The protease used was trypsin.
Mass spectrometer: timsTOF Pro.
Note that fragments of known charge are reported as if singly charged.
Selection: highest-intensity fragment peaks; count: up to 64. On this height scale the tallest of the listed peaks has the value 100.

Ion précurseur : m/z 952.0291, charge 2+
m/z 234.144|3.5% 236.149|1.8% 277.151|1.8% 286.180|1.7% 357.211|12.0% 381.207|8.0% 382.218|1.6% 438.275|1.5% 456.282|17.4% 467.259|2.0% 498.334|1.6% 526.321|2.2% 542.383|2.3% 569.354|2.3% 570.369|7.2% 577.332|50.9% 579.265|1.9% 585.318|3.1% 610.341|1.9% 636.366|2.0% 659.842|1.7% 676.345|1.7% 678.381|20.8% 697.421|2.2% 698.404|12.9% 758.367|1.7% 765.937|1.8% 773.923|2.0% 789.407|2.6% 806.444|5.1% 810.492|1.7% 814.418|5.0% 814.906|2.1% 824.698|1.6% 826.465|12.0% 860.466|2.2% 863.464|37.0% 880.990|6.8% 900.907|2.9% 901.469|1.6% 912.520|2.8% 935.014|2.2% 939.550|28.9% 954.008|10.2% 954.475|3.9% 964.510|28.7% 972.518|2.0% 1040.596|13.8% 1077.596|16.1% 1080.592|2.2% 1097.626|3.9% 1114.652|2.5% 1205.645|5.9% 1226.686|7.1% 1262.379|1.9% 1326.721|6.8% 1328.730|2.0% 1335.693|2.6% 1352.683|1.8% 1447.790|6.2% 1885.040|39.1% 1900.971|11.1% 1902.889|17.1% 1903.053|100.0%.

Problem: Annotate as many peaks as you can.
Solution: y2 +SK 234.144, y3 +F 381.207, y5 +PV 577.332, y6 +T 678.381, y7 +Q 806.444, y8 +G 863.464, y9 +T 964.510, y10 +L 1077.596, y11 +Q 1205.645, y13 +LE 1447.790, y14++ +V 773.923, y15++ +K(+86.04) 880.990, b3 +AAK(+86.04) 357.211, b4 +V 456.282, b6 +LE 698.404, b7 +Q 826.465, b8 +L 939.550, b9 +T 1040.596, b10 +G 1097.626, b12 +QT 1326.721, y7-NH3 789.407, b4-H2O 438.275, b10-NH3 1080.592, precursor 1903.053

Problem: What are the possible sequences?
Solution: AAK(+86.04)VLEQLTGQTPVFSK
Estimated confidence: 90%

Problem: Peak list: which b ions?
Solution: b3, b4, b6, b7, b8, b9, b10 and b12.